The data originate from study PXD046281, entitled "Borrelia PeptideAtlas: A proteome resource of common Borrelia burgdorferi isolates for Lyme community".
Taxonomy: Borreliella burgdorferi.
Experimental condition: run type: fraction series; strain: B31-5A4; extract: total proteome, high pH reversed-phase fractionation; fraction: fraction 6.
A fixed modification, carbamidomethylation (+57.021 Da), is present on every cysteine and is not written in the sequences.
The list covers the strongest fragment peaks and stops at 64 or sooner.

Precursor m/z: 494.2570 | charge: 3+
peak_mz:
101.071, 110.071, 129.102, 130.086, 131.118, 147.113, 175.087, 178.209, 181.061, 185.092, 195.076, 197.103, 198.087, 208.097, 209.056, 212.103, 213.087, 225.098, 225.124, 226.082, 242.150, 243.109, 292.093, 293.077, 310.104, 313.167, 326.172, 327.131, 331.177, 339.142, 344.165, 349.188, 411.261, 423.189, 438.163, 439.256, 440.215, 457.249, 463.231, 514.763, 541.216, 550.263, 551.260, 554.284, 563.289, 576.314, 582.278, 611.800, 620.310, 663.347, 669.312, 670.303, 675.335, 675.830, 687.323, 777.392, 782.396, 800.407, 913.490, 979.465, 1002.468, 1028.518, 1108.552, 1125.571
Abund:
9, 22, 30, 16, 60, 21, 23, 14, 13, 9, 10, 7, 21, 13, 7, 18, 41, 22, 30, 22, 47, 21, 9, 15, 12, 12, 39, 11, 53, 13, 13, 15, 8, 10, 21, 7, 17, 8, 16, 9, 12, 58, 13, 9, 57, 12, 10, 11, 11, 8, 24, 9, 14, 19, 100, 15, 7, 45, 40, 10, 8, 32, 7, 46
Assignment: IQNPDLIHSNW[Oxidation]K - very high, 99%
PTMs: oxidation on W11
Elemental formula: C66H101N19O20
Calculated mass: 1479.7470 Da
Explained intensity: 76%
Bonds covered: 10 of 11
Stretches of unproven order: I1-Q2
Peak identities: 101.071 -> Q immonium; 110.071 -> H immonium; 129.102 -> y1-H2O; 130.086 -> y1-NH3; 147.113 -> y1; 185.092 -> internal PD-CO; 197.103 -> internal HS-CO; 212.103 -> internal NP; 213.087 -> internal PD; 225.098 -> internal HS; 225.124 -> b2-NH3; 242.150 -> b2; 243.109 -> internal QN; 326.172 -> internal PDL; 327.131 -> internal NPD; 331.177 -> y2-H2O; 339.142 -> internal HSN; 344.165 -> y5++; 349.188 -> y2; 439.256 -> internal PDLI; 440.215 -> internal NPDL; 457.249 -> y7++; 463.231 -> y3; 514.763 -> y8++; 541.216 -> internal HSNW[Oxidation]; 550.263 -> y4; 551.260 -> y4 isotope; 554.284 -> y9-H2O++; 563.289 -> y9++; 576.314 -> internal PDLIH; 611.800 -> y10-NH3++; 620.310 -> y10++; 663.347 -> b6-H2O; 669.312 -> y5-H2O; 675.335 -> y11-H2O++; 675.830 -> y11-NH3++; 687.323 -> y5; 782.396 -> y6-H2O; 800.407 -> y6; 913.490 -> y7; 1028.518 -> y8; 1108.552 -> y9-NH3; 1125.571 -> y9